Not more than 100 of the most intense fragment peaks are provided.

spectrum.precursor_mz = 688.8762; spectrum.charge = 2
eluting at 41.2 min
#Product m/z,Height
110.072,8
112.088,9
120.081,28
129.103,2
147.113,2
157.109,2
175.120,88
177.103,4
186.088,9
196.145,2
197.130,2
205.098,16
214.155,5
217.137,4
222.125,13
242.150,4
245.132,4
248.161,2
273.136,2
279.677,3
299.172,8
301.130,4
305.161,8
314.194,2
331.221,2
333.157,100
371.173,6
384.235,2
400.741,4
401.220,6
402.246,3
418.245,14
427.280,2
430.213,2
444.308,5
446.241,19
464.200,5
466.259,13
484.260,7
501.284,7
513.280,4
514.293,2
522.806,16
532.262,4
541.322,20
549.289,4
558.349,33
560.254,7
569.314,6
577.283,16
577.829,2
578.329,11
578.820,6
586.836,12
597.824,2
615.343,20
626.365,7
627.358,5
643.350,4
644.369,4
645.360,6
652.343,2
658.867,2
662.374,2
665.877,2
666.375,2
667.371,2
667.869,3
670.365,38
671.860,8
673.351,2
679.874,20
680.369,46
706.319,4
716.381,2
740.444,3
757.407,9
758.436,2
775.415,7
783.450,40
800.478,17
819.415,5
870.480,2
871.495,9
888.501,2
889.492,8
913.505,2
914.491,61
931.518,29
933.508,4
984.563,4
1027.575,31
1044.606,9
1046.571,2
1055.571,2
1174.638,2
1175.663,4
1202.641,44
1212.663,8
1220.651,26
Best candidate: FGQIMIENLRR (prob. 99%)
Chemical formula: C60H101N19O16S | Calculated monoisotopic mass: 1375.7394 Da | Precursor mass error: -1.2 ppm | Protein: Leucine carboxyl methyltransferase 1 (LCMT1, Q9UIC8) | Protein positions: 237-247 | Organism: Homo sapiens | Observed mass: 1375.738 Da | Stretches of unproven order: I6-E7
Matched peaks:
175.120	y(1)
331.221	y(2)
444.308	y(3)
558.349	y(4)
800.478	y(6)
400.741	y(6)²⁺
931.518	y(7)
466.259	y(7)²⁺
1044.606	y(8)
522.806	y(8)²⁺
586.836	y(9)²⁺
615.343	y(10)²⁺
205.098	b(2)
333.157	b(3)
446.241	b(4)
577.283	b(5)
819.415	b(7)
1202.641	b(10)
157.109	y(1)-H2O
314.194	y(2)-NH3
427.280	y(3)-NH3
541.322	y(4)-NH3
670.365	y(5)-NH3
783.450	y(6)-NH3
913.505	y(7)-H2O
914.491	y(7)-NH3
1027.575	y(8)-NH3
514.293	y(8)-NH3²⁺
577.829	y(9)-H2O²⁺
1212.663	y(10)-NH3
560.254	b(5)-NH3
177.103	a(2)
305.161	a(3)
418.245	a(4)
549.289	a(5)
1174.638	a(10)
679.874	precursor-H2O²⁺
680.369	precursor-NH3²⁺
186.088	int(GQ)
214.155	int(QI-CO)
217.137	int(IM-CO)
242.150	int(QI)
245.132	int(IM)
299.172	int(GQI)
384.235	int(NLR)
430.213	int(GQIM)
513.280	int(ENLR)
112.088	immonium R-NH3
120.081	immonium F

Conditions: Taxon: Homo sapiens. The digestion used trypsin. Fragmentation = HCD.